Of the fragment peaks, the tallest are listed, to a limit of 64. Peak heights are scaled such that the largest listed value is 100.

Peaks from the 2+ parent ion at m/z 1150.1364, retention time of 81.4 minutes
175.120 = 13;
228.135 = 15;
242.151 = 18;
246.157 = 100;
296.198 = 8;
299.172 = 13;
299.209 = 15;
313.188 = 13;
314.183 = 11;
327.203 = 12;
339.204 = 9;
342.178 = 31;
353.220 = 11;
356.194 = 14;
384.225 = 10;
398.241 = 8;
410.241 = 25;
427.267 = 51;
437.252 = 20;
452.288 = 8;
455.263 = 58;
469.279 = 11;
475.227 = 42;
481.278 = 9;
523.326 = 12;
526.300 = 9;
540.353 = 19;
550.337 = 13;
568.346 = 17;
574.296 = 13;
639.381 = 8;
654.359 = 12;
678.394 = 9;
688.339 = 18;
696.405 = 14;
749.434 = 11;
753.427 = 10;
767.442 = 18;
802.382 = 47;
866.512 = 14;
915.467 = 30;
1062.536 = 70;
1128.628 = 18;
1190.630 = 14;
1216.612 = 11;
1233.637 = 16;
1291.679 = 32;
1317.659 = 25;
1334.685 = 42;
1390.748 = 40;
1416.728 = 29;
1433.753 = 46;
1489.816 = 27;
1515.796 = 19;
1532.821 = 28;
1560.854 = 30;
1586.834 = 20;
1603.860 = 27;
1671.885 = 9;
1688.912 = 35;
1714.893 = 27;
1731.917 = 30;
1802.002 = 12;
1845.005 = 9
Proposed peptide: LGGVGAIQAVVTK(carb)FINNVGGDAR
Chance of being right: 0.90
Elemental formula: C100H167N31O31
Precursor error: +6.0 ppm
From protein: Group 1 truncated hemoglobin (NITINOP_3147, A0A0S4KUQ2)
Location: 36-58
Protein's organism: Candidatus Nitrospira
Precursor neutral mass: 2298.258 Da
Peaks accounted for:
175.120 = 13 <y1>;
228.135 = 15 <b3>;
242.151 = 18 <internal IQ>;
246.157 = 100 <y2>;
296.198 = 8 <?>;
299.172 = 13 <internal QAV>;
299.209 = 15 <a4>;
313.188 = 13 <internal AIQ>;
314.183 = 11 <?>;
327.203 = 12 <b4>;
339.204 = 9 <?>;
342.178 = 31 <internal INN>;
353.220 = 11 <?>;
356.194 = 14 <?>;
384.225 = 10 <b5>;
398.241 = 8 <internal QAVV>;
410.241 = 25 <?>;
427.267 = 51 <a6>;
437.252 = 20 <b6-H2O>;
452.288 = 8 <?>;
455.263 = 58 <b6>;
469.279 = 11 <?>;
475.227 = 42 <y5>;
481.278 = 9 <?>;
523.326 = 12 <?>;
526.300 = 9 <?>;
540.353 = 19 <a7>;
550.337 = 13 <b7-H2O>;
568.346 = 17 <b7>;
574.296 = 13 <y6>;
639.381 = 8 <?>;
654.359 = 12 <?>;
678.394 = 9 <b8-H2O>;
688.339 = 18 <y7>;
696.405 = 14 <b8>;
749.434 = 11 <?>;
753.427 = 10 <?>;
767.442 = 18 <b9>;
802.382 = 47 <y8>;
866.512 = 14 <b10>;
915.467 = 30 <y9>;
1062.536 = 70 <y10>;
1128.628 = 18 <?>;
1190.630 = 14 <?>;
1216.612 = 11 <y11-NH3>;
1233.637 = 16 <y11>;
1291.679 = 32 <?>;
1317.659 = 25 <y12-NH3>;
1334.685 = 42 <y12>;
1390.748 = 40 <?>;
1416.728 = 29 <y13-NH3>;
1433.753 = 46 <y13>;
1489.816 = 27 <?>;
1515.796 = 19 <y14-NH3>;
1532.821 = 28 <y14>;
1560.854 = 30 <?>;
1586.834 = 20 <y15-NH3>;
1603.860 = 27 <y15>;
1671.885 = 9 <?>;
1688.912 = 35 <?>;
1714.893 = 27 <y16-NH3>;
1731.917 = 30 <y16>;
1802.002 = 12 <?>;
1845.005 = 9 <y17>

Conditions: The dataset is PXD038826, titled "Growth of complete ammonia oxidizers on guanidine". The origin of the sample is Candidatus Nitrospira inopinata. Digested with trypsin. Instrument: Q Exactive HF, HCD.